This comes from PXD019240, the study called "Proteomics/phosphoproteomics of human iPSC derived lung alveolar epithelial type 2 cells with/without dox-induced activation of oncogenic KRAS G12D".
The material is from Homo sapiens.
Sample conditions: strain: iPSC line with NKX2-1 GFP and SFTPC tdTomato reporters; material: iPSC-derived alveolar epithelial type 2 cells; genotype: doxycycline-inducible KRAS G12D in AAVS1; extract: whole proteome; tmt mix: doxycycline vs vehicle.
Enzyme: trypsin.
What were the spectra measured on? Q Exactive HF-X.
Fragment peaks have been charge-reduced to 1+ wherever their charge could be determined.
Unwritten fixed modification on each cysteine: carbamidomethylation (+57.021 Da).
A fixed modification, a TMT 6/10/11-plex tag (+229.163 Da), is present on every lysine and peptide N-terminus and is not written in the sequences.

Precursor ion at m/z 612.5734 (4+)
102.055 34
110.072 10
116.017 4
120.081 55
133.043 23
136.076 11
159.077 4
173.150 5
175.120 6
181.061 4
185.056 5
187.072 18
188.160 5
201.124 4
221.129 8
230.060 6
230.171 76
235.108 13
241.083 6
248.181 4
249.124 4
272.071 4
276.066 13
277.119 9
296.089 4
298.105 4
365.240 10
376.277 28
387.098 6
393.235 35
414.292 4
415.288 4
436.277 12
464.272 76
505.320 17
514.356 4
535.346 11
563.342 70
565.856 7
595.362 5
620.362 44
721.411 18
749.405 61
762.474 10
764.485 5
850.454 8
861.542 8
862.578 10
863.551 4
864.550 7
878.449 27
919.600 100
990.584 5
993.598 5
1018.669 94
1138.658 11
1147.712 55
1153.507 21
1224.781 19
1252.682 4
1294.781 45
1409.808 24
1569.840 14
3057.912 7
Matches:
1. YAVGEECDFEVGKEK: 0.99
Formula: C100[13C]12H174N21[15N]3O34S | Mass error: -0.6 ppm | Bond coverage: 14 of 14 | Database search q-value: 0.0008 | Protein: Tyrosine-protein kinase BAZ1B (BAZ1B, Q9UIG0) | Taxon: Homo sapiens
Peak labels:
376.277  y1
505.320  y2
862.578  y3
919.600  y4
1018.669  y5
1147.712  y6
1294.781  y7
1409.808  y8
1569.840  y9
393.235  b1
464.272  b2
563.342  b3
620.362  b4
749.405  b5
878.449  b6
1153.507  b8
365.240  a1
436.277  a2
535.346  a3
721.411  a5
850.454  a6
159.077  internal GE-CO
187.072  internal GE
249.124  internal FE-CO
276.066  internal CD
277.119  internal FE
415.288  internal GK
514.356  internal VGK
102.055  immonium E
120.081  immonium F
133.043  immonium C(cam)
136.076  immonium Y
230.171  cleaved tag